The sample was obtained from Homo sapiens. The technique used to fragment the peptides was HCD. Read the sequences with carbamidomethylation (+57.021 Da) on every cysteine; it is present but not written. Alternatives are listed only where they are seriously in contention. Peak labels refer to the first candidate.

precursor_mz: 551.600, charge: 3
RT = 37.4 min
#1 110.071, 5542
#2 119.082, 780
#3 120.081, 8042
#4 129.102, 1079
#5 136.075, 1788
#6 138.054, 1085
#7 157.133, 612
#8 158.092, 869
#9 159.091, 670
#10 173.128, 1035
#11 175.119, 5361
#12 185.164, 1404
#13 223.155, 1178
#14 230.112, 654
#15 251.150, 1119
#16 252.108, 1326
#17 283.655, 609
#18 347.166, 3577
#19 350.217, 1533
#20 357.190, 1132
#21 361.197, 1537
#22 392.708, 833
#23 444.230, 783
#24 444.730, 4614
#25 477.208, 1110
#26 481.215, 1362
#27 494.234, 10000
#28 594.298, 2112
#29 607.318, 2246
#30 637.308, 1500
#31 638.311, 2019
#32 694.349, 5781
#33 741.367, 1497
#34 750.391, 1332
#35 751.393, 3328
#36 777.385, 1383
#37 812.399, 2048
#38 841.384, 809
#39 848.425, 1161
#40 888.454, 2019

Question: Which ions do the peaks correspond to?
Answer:
ion	m/z
y4+	494.234
Imm-F	120.081
y6+	694.349
Imm-H	110.071
y1+	175.119
y3+	347.166
y5+	607.318
b5+	594.298
b7+	812.399
b6+	741.367
y7-CH4SO+	777.385
b4+	481.215
int HN	252.108
y8-CH4SO+	848.425
y4-NH3+	477.208
y1-NH3+	158.092
y7+	841.384
b2+	230.112

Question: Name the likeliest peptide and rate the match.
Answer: TQHNLFAM[Oxidation]SLFGDR
Chance of being right: 99%

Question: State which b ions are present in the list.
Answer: b2, b4, b5, b6 and b7.

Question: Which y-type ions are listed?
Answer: y1, y3, y4, y5, y6 and y7.